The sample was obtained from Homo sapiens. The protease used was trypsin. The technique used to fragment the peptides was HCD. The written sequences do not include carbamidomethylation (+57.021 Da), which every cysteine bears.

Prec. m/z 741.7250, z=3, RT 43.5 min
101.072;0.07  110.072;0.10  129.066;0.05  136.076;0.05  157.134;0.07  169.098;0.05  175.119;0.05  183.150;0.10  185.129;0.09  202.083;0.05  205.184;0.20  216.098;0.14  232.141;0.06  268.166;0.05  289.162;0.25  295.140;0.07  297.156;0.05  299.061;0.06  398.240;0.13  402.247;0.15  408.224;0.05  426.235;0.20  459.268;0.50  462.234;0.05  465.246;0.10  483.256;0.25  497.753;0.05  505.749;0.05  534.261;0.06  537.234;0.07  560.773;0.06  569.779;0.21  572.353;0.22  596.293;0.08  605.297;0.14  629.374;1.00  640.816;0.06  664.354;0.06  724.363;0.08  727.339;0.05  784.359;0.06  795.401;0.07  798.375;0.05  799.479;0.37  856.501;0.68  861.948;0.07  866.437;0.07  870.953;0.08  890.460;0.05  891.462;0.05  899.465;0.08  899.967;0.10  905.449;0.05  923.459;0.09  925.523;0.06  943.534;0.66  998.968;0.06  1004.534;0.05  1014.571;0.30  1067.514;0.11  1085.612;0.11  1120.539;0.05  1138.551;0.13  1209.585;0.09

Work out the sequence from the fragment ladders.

The precursor ion (m/z 741.7250, charge 3+) has a neutral mass of 2222.153 Da.

Stepping through the y ions from the C-terminus, beginning from water plus a proton (19.018):
y1 175.119: +156.101 = R
y2 232.141: +57.022 = G
y3 289.162: +57.021 = G
y4 402.247: +113.085 = L/I
y5 459.268: +57.021 = G
y6 572.353: +113.085 = L/I
y7 629.374: +57.021 = G
y9 799.479: +170.105 = a mass that would fit A + V, or G + L/I
y10 856.501: +57.022 = G
y11 943.534: +87.033 = S
y12 1014.571: +71.037 = A
y13 1085.612: +71.041 = A
Beyond the last y ion, up to the whole peptide (MH+): 1137.55 = a gap (residues unknown)

b series, N-terminal end first, starting from the mass of a proton (1.007):
b 129.066: +128.059 = a mass that would fit Q, or A + G
b 216.098: +87.032 = S
b 426.235: +210.137 = a mass that would fit L/I + P
b 483.256: +57.021 = G
b 724.363: +241.107 = a gap (residues unknown)
b 795.401: +71.038 = A
b 866.437: +71.036 = A
b 923.459: +57.022 = G
b 1067.514: +144.055 = a mass that would fit G + S
b 1138.551: +71.037 = A
b 1209.585: +71.034 = A

Sequence with mass gaps: [gap 128.059]S[gap 210.137]G[gap 241.107]AAG[gap 144.055]AAASG[gap 170.105]GLGLGGR. L is written for L/I.

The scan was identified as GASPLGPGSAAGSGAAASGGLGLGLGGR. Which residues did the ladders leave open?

128.059 = GA (calculated 128.059)
210.137 = PL (calculated 210.137)
241.107 = PGS (calculated 241.106)
144.055 = SG (calculated 144.053)
170.105 = GL (calculated 170.106)
Calculated mass 2222.140 Da; observed 2222.153 Da.

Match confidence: 99%
Peak labels: 101.072: a2+; 129.066: b2+; 175.119: y1+; 202.083: internal-GSG; 216.098: b3+; 232.141: y2+; 268.166: internal-PLG; 289.162: y3+; 295.140: b4-H2O+; 398.240: a5+; 402.247: y4+; 408.224: b5-H2O+; 426.235: b5+; 459.268: y5+; 465.246: b6-H2O+; 483.256: b6+; 572.353: y6+; 629.374: y7+; 724.363: b9+; 795.401: b10+; 799.479: y9+; 856.501: y10+; 861.948: y22-H2O++; 866.437: b11+; 870.953: y22++; 890.460: y23-H2O++; 899.465: y23++; 899.967: y23++ isotope; 905.449: b12-H2O+; 923.459: b12+; 925.523: y11-H2O+; 943.534: y11+; 1004.534: y25++; 1014.571: y12+; 1067.514: b14+; 1085.612: y13+; 1120.539: b15-H2O+; 1138.551: b15+; 1209.585: b16+